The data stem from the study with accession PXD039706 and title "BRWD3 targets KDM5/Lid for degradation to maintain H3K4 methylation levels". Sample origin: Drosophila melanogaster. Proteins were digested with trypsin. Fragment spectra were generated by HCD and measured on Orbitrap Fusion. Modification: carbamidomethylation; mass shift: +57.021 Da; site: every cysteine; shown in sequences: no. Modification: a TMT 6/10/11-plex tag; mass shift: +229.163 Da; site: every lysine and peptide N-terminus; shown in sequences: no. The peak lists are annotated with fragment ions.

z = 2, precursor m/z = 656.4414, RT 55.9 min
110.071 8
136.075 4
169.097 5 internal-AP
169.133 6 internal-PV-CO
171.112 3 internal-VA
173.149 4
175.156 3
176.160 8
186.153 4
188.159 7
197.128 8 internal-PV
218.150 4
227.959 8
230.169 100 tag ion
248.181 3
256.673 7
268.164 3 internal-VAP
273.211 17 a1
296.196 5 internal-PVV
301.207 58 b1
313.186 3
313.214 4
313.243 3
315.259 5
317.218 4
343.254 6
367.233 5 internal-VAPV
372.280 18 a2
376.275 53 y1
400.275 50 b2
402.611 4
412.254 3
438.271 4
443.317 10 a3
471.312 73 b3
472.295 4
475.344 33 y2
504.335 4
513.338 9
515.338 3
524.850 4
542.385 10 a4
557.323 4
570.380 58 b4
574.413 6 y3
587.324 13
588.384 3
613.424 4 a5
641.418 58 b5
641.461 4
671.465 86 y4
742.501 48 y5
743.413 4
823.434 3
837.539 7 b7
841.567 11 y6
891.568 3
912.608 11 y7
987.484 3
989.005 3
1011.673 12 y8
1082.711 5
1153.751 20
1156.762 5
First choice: AVAVAPVVK
Certainty: 99%
Lower-ranked matches: nothing close
Calculated mass: 1310.8692 Da | Mass error: -0.7 ppm | Intensity explained: 80% | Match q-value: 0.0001 | Precursor neutral mass: 1310.868 Da | Residues whose order the peaks leave open: none